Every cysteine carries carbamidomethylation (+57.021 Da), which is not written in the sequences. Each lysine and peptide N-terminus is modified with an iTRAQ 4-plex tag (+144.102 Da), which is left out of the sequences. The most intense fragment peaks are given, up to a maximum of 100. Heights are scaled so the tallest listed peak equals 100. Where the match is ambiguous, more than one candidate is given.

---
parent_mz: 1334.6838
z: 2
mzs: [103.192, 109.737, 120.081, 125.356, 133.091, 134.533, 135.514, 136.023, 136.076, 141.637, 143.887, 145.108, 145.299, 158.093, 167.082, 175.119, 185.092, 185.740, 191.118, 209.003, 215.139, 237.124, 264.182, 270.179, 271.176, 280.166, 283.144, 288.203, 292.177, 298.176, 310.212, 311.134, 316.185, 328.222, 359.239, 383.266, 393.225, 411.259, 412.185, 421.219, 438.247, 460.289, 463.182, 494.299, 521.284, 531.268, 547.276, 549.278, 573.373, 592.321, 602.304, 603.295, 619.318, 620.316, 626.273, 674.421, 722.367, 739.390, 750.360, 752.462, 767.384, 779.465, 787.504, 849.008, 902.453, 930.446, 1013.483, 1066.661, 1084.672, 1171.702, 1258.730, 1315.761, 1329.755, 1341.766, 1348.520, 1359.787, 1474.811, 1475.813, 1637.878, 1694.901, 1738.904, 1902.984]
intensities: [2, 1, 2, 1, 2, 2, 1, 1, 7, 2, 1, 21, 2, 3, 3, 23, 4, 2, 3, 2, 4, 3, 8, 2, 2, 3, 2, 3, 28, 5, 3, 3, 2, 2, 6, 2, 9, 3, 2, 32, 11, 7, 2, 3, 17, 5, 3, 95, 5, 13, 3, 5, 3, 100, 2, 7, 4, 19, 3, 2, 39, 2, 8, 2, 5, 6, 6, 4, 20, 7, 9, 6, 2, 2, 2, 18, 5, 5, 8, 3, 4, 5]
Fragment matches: y(1) +R (175.119); y(2) +I (288.203); y(3) +A (359.239); y(4) +T (460.289); y(5) +L (573.373); y(6) +T (674.421); y(7) +L (787.504); y(10) +PSI (1084.672); y(11) +S (1171.702); y(12) +S (1258.730); y(13) +T (1359.787); y(14) +D (1474.811); y(15) +Y (1637.878); y(16) +T (1738.904); b(1) +F (292.177); b(2) +E (421.219); b(3) +Q (549.278); b(4) +A (620.316); b(5) +F (767.384); b(6) +Y (930.446); y(1)-NH3 (158.093); y(2)-NH3 (271.176); y(10)-H2O (1066.661); y(13)-H2O (1341.766); b(3)-H2O (531.268); b(4)-H2O (602.304); b(4)-NH3 (603.295); b(5)-NH3 (750.360); b(7)-H2O (1013.483); a(1) (264.182); a(2) (393.225); a(3) (521.284); a(4) (592.321); a(5) (739.390); a(6) (902.453); int(SP-H2O) (167.082); int(SP) (185.092); int(LT) (215.139); int(PSI-H2O) (280.166); int(PSI) (298.176); int(ILT-H2O) (310.212); int(TLT) (316.185); int(ILT) (328.222); int(PSIL) (411.259); int(FYT) (412.185); imm F (120.081); imm Y (136.076); whole tag (145.108); y(14)+i (1475.813)
Putative peptide: FEQAFYTYDTSSPSILTLTAIR (0.99)
PTMs: only the fixed ones
Error: -0.9 ppm
Share of listed intensity explained: 87%
Backbone bonds with an ion: 19 of 21
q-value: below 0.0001
From protein: BOS complex subunit NOMO1 (Nomo1, Q6GQT9)
Protein positions: 636-657
Species: Mus musculus
Residues the ladder does not order: P13-I15

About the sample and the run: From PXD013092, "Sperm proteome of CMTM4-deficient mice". The sample originates from Mus musculus. Conditions of this sample: material: sperm; itraq mix: Cmtm4 knockout and wild type. Cleavage enzyme: trypsin. MS used: Q Exactive.